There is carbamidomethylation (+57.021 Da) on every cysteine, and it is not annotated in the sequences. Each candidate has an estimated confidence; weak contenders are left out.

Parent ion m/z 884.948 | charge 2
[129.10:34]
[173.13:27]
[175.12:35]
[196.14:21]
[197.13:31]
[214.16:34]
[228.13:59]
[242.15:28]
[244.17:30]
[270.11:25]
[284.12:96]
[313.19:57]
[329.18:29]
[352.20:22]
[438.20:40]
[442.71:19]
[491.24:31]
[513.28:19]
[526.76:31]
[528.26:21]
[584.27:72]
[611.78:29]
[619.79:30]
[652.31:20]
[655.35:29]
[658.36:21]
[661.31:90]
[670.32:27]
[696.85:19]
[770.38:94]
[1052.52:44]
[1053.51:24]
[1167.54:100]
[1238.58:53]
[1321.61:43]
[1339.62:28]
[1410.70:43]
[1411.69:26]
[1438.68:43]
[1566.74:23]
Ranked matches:
#1 VRQEAADNPADATVQIA (99%)
Calculated monoisotopic mass: 1767.8751 Da
Matched intensity: 73%
Measured neutral mass: 1767.881 Da
Peptide ends: one end was not made by the enzyme
Interpreted peaks: internal QI-CO at 214.16; internal VQ at 228.13; internal QI at 242.15; internal PAD at 284.12; y(3)-H2O at 313.19; internal TVQ at 329.18; b(8)^2 at 442.71; b(9)^2 at 491.24; b(4) at 513.28; b(10)^2 at 526.76; b(11)^2 at 584.27; b(12)^2 at 619.79; b(6) at 655.35; b(13)-H2O^2 at 661.31; b(13)^2 at 670.32; b(7) at 770.38; b(10) at 1052.52; b(11) at 1167.54; b(12) at 1238.58; b(13)-H2O at 1321.61; b(13) at 1339.62; a(14) at 1410.70; b(14) at 1438.68; b(15) at 1566.74

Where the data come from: Taxon: Streptomyces peucetius subsp. caesius. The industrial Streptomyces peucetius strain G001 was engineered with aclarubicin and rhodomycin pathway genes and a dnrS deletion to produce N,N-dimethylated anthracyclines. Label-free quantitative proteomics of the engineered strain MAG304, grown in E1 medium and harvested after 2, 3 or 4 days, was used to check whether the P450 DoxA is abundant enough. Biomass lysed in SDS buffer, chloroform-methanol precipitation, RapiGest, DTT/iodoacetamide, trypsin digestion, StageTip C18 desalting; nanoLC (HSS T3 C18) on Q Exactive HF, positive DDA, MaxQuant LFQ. The digestion used trypsin. Precursors were fragmented using HCD; instrument: Q Exactive HF.